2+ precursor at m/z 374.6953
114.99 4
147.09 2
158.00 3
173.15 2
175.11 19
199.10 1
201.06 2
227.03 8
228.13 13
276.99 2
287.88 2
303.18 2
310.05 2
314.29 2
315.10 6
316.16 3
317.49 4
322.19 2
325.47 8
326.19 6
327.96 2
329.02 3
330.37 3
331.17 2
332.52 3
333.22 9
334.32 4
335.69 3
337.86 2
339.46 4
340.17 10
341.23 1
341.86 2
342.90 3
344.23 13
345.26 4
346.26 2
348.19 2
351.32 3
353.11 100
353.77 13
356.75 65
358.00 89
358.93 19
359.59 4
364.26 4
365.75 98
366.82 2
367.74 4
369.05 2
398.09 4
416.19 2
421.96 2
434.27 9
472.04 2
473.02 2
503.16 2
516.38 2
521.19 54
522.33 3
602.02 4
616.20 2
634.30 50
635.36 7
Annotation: y1+ +K (147.09); y3+ +GE (333.22); y4+ +T (434.27); y5+ +S (521.19); y6+ +L (634.30); b1+ +[Carbamyl]-A (114.99); b2+ +L (228.13); y5-H2O+ (503.16); b4-H2O+ (398.09); prec-H2O++ (365.75); y5+ iso1 (522.33); y6+ iso1 (635.36)
Best hit: [Carbamyl]-ALSTGEK
Confidence in the match: 85%
Alternative assignments: something unlisted [15%]
PTMs: carbamylation on the N-terminus; Organism: Mus musculus; Observed mass: 747.376 Da; Order taken from the database: G5-E6

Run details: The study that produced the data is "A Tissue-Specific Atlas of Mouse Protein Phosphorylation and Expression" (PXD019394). The origin of the sample is Mus musculus. Experimental condition: run type: fraction series; material: testis; extract: phosphopeptides, SCX-IMAC enrichment; fraction: 4. The protease here was trypsin. Recorded with CID fragmentation (instrument: LTQ Orbitrap). Fragment masses are of low resolution, good to about 0.5 m/z.